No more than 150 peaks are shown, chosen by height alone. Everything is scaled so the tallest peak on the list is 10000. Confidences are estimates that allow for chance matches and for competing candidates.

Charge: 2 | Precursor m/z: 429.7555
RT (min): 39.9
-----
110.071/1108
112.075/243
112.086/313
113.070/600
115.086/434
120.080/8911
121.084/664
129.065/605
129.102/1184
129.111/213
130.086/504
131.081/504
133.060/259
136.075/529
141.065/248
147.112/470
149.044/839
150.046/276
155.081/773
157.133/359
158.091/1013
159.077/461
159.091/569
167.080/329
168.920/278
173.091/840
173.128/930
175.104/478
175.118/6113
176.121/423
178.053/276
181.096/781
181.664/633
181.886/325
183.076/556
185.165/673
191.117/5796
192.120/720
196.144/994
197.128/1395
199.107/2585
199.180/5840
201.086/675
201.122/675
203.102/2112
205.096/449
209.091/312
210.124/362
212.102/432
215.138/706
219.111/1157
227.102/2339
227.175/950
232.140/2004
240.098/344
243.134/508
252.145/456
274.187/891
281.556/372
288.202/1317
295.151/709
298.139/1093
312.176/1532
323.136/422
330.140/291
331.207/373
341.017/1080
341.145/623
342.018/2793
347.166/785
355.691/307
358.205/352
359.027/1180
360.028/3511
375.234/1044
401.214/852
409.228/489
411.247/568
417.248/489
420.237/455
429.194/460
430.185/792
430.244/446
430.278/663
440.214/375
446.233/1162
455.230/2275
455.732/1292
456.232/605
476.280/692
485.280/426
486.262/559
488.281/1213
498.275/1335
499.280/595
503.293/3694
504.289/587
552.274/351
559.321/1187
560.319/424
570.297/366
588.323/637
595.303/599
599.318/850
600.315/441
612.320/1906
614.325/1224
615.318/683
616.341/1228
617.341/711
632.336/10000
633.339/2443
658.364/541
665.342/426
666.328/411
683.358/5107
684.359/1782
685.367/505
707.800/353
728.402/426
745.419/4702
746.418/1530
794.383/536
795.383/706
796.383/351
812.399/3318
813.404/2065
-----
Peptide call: LLEQTVR
How sure: firm, 99%
Modifications: none | Formula: C37H67N11O12 | Explained intensity: 28% | Bonds covered: 6 of 6 | Protein match: Putative diacyglycerol O-acyltransferase Rv1425 (Rv1425, P9WKC1) | Location: 200-206 | Protein's organism: Mycobacterium tuberculosis | Precursor neutral mass: 857.496 Da
Explained peaks: y_1+ (175.118), y_2+ (274.187), y_3+ (375.234), y_4+ (503.293), y_5+ (632.336), y_6+ (745.419), b_2+ (227.175), y_1-NH3+ (158.091), y_3-NH3+ (358.205), y_4-H2O+ (485.280), y_4-NH3+ (486.262), y_5-H2O+ (614.325), a_2+ (199.180), immonium R-NH3 (112.086), y_1+ iso1 (176.121), y_5+ iso1 (633.339), y_6+ iso1 (746.418)
Likely interfering peptide: AFGTPEANSVHR (3+), giving b_2+ (219.111), y_2+ (312.176), y_3+ (411.247), y_4+ (498.275), y_5+ (612.320), y_6+ (683.358), y_7+ (812.399)

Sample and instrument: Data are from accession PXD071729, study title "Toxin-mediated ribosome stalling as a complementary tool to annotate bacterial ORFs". Biological source: Mycobacterium tuberculosis H37Rv. The proteins had been digested by trypsin. Instrument used: Orbitrap Eclipse.